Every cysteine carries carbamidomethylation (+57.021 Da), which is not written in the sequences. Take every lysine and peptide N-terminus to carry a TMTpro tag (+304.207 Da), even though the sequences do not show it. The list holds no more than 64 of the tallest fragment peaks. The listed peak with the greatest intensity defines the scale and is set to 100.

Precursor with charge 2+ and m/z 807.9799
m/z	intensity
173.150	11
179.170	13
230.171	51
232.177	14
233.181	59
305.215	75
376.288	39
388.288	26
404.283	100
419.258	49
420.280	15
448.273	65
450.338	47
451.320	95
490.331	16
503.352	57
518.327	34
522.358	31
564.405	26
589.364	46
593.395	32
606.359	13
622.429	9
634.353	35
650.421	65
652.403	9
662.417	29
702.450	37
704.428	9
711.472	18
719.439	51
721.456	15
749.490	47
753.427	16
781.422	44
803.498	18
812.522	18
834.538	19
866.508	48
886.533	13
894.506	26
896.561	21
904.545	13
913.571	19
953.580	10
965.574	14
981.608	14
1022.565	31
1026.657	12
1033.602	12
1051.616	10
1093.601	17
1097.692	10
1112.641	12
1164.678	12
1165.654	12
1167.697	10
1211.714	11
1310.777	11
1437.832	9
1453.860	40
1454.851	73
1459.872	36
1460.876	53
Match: E(me)WFLQAAK
Chance of being right: 0.90
Alternative assignments: -
Mass error: +1.6 ppm; Backbone bonds with an ion: 7 of 7; Taxon: Homo sapiens; Order not fixed by the main ion series: none
Peak identities:
173.150	11	unassigned
179.170	13	unassigned
230.171	51	unassigned
232.177	14	unassigned
233.181	59	unassigned
305.215	75	whole tag
376.288	39	unassigned
388.288	26	unassigned
404.283	100	unassigned
419.258	49	unassigned
420.280	15	a1+
448.273	65	b1+
450.338	47	unassigned
451.320	95	y1+
490.331	16	unassigned
503.352	57	unassigned
518.327	34	unassigned
522.358	31	y2+
564.405	26	unassigned
589.364	46	unassigned
593.395	32	y3+
606.359	13	a2+
622.429	9	unassigned
634.353	35	b2+
650.421	65	unassigned
652.403	9	unassigned
662.417	29	unassigned
702.450	37	unassigned
704.428	9	y4-NH3+
711.472	18	unassigned
719.439	51	unassigned
721.456	15	y4+
749.490	47	unassigned
753.427	16	a3+
781.422	44	b3+
803.498	18	unassigned
812.522	18	unassigned
834.538	19	y5+
866.508	48	a4+
886.533	13	unassigned
894.506	26	b4+
896.561	21	unassigned
904.545	13	unassigned
913.571	19	unassigned
953.580	10	unassigned
965.574	14	unassigned
981.608	14	y6+
1022.565	31	b5+
1026.657	12	unassigned
1033.602	12	unassigned
1051.616	10	unassigned
1093.601	17	b6+
1097.692	10	unassigned
1112.641	12	unassigned
1164.678	12	unassigned
1165.654	12	unassigned
1167.697	10	y7+
1211.714	11	unassigned
1310.777	11	unassigned
1437.832	9	unassigned
1453.860	40	unassigned
1454.851	73	unassigned
1459.872	36	unassigned
1460.876	53	unassigned

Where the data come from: Organism: Homo sapiens. Conditions of this sample: material: cells; health: childhood B cell precursor acute lymphoblastic leukemia; extract: soluble protein after heat treatment; fraction: 56. Proteolytic enzyme: trypsin. Instrument = Q Exactive HF; fragmentation = HCD.